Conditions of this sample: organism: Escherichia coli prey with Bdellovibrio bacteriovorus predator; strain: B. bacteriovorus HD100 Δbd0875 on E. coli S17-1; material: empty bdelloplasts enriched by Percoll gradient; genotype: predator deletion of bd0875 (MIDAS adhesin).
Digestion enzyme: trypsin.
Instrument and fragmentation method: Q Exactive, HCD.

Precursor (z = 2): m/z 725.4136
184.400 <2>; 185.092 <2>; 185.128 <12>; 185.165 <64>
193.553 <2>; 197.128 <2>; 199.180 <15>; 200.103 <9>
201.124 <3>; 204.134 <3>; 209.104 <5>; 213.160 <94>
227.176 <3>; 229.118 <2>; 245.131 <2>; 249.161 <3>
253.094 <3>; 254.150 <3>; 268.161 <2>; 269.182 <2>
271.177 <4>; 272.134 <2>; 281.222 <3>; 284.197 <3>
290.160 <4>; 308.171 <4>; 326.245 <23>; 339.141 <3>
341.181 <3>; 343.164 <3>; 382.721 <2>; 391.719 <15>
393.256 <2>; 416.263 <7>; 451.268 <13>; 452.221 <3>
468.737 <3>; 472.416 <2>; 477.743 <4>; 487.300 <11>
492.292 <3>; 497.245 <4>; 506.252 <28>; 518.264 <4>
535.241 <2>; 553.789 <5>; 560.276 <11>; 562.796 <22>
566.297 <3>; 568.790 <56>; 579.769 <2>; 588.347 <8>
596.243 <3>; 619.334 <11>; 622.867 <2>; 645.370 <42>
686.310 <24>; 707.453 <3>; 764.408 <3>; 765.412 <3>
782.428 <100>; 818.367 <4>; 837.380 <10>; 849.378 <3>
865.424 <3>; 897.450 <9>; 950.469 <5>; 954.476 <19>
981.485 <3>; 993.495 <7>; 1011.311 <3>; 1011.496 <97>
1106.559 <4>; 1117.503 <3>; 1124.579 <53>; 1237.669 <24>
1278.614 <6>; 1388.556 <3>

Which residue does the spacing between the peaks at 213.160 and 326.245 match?
The spacing of 113.085 matches leucine or isoleucine (L/I), whose residue mass is 113.084.

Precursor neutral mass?
In daltons, 1448.813, from (m/z − 1.00728) × 2.

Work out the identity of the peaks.
416.263  y4
487.300  y5 +A
588.347  y6 +T
645.370  y7 +G
782.428  y8 +H
391.719  y8^2+
897.450  y9 +D
954.476  y10 +G
477.743  y10^2+
1011.496  y11 +G
506.252  y11^2+
1124.579  y12 +I
562.796  y12^2+
1237.669  y13 +I
619.334  y13^2+
213.160  b2 +LV
326.245  b3 +I
271.177  y2-NH3
468.737  y10-H2O^2+
993.495  y11-H2O
497.245  y11-H2O^2+
553.789  y12-H2O^2+
185.165  a2
185.128  internal AI
199.180  internal II-CO
200.103  internal AGA
227.176  internal II
253.094  internal DH
284.197  internal IIG
343.164  internal IGGD

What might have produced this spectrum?
LVIIGGDHGTAGAIR
Conf.: 99%
Could also be: none

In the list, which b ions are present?
b2 and b3.

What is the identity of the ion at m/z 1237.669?
m/z 1237.669 is assigned as y13, that is, the last 13 residues (IIGGDHGTAGAIR), charge 1+.

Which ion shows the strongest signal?
Peak m/z 782.428 -> y8: the last 8 residues (HGTAGAIR), charge 1+.